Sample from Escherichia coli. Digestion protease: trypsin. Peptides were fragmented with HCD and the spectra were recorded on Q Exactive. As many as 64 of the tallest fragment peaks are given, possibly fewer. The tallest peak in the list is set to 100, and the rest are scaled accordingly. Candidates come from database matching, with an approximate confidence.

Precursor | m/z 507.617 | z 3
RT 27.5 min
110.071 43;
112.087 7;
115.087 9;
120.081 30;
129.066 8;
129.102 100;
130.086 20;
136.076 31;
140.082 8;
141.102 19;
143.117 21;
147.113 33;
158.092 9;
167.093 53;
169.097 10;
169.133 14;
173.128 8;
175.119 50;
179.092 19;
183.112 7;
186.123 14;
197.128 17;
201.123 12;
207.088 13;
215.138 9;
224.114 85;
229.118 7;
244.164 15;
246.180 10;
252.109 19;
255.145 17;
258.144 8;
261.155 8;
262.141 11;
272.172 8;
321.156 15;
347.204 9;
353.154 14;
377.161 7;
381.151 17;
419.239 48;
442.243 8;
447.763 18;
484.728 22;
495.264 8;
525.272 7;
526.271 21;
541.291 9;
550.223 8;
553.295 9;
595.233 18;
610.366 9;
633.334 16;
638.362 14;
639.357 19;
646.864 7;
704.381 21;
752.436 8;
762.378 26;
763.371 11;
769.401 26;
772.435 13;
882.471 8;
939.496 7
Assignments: y1 +K 147.113, y4 +GH[+57.0215]Q 526.271, y5 +I 639.357, y6 +I 752.436, y11^2+ 646.864, y12^2+ +D 704.381, b2 +LD 229.118, b4 +GR 442.243, b6 +PV 638.362, b7 +M 769.401, y1-H2O 129.102, y1-NH3 130.086, a2 201.123, a3 258.144, a6 610.366, imm(H) 110.071, imm(R-NH3) 112.087
Top candidate: LDGRPVMIIGH[+57.0215]QK
Est. probability: 75%
Alternatives: anything else - 25%